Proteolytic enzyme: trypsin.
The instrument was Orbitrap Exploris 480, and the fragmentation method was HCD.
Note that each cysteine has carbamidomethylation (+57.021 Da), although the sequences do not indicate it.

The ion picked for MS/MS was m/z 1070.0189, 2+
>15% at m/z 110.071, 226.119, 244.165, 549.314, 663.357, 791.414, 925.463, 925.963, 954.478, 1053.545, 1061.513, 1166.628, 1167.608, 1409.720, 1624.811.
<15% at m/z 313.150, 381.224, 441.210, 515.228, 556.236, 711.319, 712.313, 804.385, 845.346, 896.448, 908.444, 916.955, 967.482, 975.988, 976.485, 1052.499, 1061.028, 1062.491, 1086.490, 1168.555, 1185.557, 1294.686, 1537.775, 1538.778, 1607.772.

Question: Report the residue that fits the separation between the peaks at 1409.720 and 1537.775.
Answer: For a gap of 128.055, the match is glutamine (Q), with residue mass 128.059.

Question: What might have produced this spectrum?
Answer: MGTPQSQDQLVYQNPAHPK
Reliability: 0.99

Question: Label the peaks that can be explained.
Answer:
mz,ion
244.165,y2
381.224,y3
549.314,y5
663.357,y6
791.414,y7
954.478,y8
1053.545,y9
1166.628,y10
1294.686,y11
1409.720,y12
1537.775,y13
1624.811,y14
925.463,y16++
975.988,y17++
515.228,b5
845.346,b8
1086.490,b10
1185.557,b11
1607.772,y14-NH3
916.955,y16-NH3++
967.482,y17-NH3++
712.313,b7-H2O
1061.513,parent-NH3++
226.119,int PQ
313.150,int PQS
441.210,int PQSQ
556.236,int PQSQD
110.071,immonium H
925.963,y16++ M+1
976.485,y17++ M+1
1538.778,y13 M+1

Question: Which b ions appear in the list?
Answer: b5, b8, b10 and b11.